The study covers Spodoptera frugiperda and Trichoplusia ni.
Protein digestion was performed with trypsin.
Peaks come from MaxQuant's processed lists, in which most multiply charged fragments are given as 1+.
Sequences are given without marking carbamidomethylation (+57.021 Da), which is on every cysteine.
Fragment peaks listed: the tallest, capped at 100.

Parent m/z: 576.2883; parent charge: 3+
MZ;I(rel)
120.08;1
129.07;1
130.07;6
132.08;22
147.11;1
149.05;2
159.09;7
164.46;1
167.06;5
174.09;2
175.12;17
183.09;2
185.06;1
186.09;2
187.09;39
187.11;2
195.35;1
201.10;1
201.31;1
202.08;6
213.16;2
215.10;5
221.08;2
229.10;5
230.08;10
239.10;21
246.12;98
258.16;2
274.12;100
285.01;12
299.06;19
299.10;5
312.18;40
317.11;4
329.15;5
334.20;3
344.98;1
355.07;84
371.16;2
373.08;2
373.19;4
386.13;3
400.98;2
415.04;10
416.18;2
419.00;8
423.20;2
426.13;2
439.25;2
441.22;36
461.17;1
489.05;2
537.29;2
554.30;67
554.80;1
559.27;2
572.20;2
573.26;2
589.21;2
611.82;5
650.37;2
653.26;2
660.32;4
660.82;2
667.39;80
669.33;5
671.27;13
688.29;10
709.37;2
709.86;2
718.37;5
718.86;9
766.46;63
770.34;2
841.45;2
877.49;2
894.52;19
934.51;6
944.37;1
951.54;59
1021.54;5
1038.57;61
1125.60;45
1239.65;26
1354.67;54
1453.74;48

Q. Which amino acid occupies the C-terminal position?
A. The residue is arginine (R).

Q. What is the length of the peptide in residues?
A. The peptide has 15 residues.

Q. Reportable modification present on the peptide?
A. No, none.

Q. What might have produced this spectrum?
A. SWVDNSSGQVILEHR
Est. probability: 99%
Could also be: -

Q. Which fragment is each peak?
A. 159.09 = imm(W) | 174.09 = NS-CO internal | 175.12 = y1 | 186.09 = GQ internal | 202.08 = NS internal | 213.16 = VI internal | 215.10 = VD internal | 230.08 = DN internal | 246.12 = a2 | 274.12 = b2 | 299.10 = DNS-H2O internal | 312.18 = y2 | 317.11 = DNS internal | 329.15 = VDN internal | 334.20 = y5++ | 373.19 = b3 | 416.18 = VDNS internal | 439.25 = y7-NH3++ | 441.22 = y3 | 554.30 = y4 | 611.82 = y11-NH3++ | 667.39 = y5 | 669.33 = y12-NH3++ | 718.37 = y13-H2O++ | 718.86 = y13-NH3++ | 766.46 = y6 | 877.49 = y7-NH3 | 894.52 = y7 | 934.51 = y8-NH3 | 944.37 = b9-NH3 | 951.54 = y8 | 1021.54 = y9-NH3 | 1038.57 = y9 | 1125.60 = y10 | 1239.65 = y11 | 1354.67 = y12 | 1453.74 = y13

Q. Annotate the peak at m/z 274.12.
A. Assignment for m/z 274.12: b2, i.e. the first 2 residues (SW), charge 1+.

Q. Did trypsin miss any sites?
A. Zero.

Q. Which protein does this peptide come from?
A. 1-acylglycerol-3-phosphate O-acyltransferase ABHD5 (LOC113503193, A0A7E5WKH5, Trichoplusia ni), residues 334 to 348.